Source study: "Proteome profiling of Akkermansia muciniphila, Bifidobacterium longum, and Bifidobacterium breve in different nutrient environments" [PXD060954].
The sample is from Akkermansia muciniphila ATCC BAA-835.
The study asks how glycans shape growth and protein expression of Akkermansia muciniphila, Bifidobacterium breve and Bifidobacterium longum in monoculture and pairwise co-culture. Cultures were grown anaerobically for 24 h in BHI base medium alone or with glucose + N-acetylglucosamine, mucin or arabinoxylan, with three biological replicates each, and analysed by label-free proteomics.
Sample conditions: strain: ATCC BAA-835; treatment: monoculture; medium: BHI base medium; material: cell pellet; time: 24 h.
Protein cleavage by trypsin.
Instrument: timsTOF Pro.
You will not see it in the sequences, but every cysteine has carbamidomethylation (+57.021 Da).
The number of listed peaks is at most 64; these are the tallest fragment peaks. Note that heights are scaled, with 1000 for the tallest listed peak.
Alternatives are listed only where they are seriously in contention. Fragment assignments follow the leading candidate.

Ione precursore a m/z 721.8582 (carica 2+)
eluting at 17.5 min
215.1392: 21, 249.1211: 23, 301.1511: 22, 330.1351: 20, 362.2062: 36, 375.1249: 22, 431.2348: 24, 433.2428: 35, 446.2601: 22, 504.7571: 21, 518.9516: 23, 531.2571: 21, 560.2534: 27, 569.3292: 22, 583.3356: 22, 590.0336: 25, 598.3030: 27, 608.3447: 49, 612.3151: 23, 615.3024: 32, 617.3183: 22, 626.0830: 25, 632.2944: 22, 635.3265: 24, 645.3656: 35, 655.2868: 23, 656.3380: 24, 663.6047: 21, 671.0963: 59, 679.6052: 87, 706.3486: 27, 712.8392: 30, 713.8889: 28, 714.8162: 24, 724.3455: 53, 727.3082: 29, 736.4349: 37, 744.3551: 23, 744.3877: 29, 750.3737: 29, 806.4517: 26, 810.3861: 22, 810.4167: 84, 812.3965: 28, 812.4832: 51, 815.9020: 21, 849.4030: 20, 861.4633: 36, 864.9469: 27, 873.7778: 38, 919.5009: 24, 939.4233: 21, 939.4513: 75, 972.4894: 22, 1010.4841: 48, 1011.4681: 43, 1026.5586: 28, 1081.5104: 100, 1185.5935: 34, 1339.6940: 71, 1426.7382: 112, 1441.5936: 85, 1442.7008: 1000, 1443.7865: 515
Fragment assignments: b10 1081.5104, y9 939.4513, y10 1010.4841, b3 362.2062, b4 433.2428, b6-H2O 615.3024, b2 249.1211, y8 810.3861
Leading candidate: TFLAAEGYDLGASK (75%)
Neutral mass: 1441.702 Da